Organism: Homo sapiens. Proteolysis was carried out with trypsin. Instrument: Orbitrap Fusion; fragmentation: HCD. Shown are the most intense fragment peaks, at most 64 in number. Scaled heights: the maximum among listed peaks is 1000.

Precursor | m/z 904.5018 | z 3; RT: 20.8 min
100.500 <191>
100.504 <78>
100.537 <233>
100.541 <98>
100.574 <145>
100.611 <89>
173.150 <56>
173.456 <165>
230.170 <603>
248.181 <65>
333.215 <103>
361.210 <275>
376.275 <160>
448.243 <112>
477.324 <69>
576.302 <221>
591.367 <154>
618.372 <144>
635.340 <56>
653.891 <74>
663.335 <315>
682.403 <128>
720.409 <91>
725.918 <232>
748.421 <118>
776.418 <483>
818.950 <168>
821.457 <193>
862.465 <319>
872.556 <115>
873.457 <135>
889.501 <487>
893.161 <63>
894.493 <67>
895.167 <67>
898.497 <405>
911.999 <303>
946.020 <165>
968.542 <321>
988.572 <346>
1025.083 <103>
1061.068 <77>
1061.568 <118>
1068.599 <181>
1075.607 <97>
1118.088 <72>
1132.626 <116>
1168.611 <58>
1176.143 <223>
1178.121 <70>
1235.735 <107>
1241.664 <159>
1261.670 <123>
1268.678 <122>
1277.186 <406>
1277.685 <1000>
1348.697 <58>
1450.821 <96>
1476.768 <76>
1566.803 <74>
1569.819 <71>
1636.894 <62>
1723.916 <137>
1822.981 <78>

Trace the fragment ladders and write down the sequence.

The precursor sits at m/z 904.5018 with charge 3+, so the neutral mass is 2710.484 Da.

Start at 19.018 (water plus a proton) and follow the y series from the C-terminus:
y1 376.275: +357.257 = K(+229.16)
y2 477.324: +101.049 = T
y3 591.367: +114.043 = N
y4 720.409: +129.042 = E
y5 821.457: +101.048 = T
y7 1235.735: +414.278 = a gap that could be G + K(+229.16)
y(n) 1450.821: +215.086 = a gap that could be N + T, or Q + S
y(n) 1636.894: +186.073 = a gap that could be W, or A + D, or E + G
y(n) 1723.916: +87.022 = S
y(n) 1822.981: +99.065 = V
Beyond the last y ion, up to the whole peptide (MH+): 888.51 = an unassigned stretch

b series from the N-terminal end, starting value H+ (1.007):
b1 361.210: +360.203 = M with the terminal +229.16
b2 448.243: +87.033 = S
b3 576.302: +128.059 = Q
b4 663.335: +87.033 = S
b5 776.418: +113.083 = L/I
b6 889.501: +113.083 = L/I
b7 988.572: +99.071 = V
b8 1075.607: +87.035 = S
b9 1132.626: +57.019 = G
b10 1261.670: +129.044 = E
b11 1348.697: +87.027 = S
b(n) 1476.768: +128.071 = a gap that could be Q, or A + G

The steps fix [TMT6plex]-MSQSLLVSGES(128.071 Da)(414.278 Da)TENTK[TMT6plex], where a mass stands for residues that they leave open. L = Leu or Ile.

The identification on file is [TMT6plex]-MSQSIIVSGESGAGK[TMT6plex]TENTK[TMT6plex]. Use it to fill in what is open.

The gap of 128.071 is GA, calculated 128.059.
The gap of 414.278 is GK[TMT6plex], calculated 414.279.
The peptide's calculated mass is 2710.478 Da.

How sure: confident
Assigned peaks: 230.17 is cleaved tag; 333.22 is a_1; 361.21 is b_1; 376.28 is y_1; 448.24 is b_2; 477.32 is y_2; 576.30 is b_3; 591.37 is y_3; 618.37 is y_7²⁺; 635.34 is a_4; 653.89 is y_8²⁺; 663.34 is b_4; 682.40 is y_9²⁺; 720.41 is y_4; 725.92 is y_10²⁺; 748.42 is a_5; 776.42 is b_5; 818.95 is y_12²⁺; 821.46 is y_5; 862.47 is y_13²⁺; 889.50 is b_6; 898.50 is parent-H2O³⁺; 912.00 is y_14²⁺; 946.02 is b_15²⁺; 968.54 is y_15²⁺; 988.57 is b_7; 1025.08 is y_16²⁺; 1061.07 is b_17²⁺; 1061.57 is b_17²⁺ iso1; 1068.60 is y_17²⁺; 1075.61 is b_8; 1118.09 is b_18²⁺; 1132.63 is b_9; 1168.61 is b_19²⁺; 1176.14 is y_19²⁺; 1235.74 is y_7; 1261.67 is b_10; 1348.70 is b_11; 1450.82 is y_10; 1476.77 is b_13; 1636.89 is y_12; 1723.92 is y_13; 1822.98 is y_14